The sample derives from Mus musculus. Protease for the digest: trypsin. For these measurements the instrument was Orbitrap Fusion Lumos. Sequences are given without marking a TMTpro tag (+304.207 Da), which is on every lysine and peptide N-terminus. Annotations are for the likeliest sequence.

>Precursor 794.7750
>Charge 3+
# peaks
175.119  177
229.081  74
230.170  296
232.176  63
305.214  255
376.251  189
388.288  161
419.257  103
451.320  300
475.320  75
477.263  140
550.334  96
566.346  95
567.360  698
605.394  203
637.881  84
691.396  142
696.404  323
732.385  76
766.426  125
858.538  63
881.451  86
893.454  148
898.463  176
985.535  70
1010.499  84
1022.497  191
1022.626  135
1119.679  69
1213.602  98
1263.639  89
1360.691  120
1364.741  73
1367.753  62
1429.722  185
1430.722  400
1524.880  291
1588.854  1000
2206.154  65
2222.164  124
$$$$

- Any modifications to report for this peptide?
  No, nothing to report.

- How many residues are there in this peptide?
  14 amino acid residues.

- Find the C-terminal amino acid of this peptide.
  The residue is lysine (K).

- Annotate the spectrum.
  451.320 is y1+; 566.346 is y2+; 766.426 is y4+; 881.451 is y5+; 1010.499 is y6+; 1263.639 is y9+; 1360.691 is y10+; 419.257 is b1+; 1022.626 is b4+; 1119.679 is b5+; 305.214 is intact tag

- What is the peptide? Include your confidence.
  NNKGPPGVEDAEDK [99%]

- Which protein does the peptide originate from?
  Collectrin (Cltrn, Q9ESG4), residues 172 to 185.

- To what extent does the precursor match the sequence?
  Theory gives m/z 794.7742; the error is then +1.0 ppm.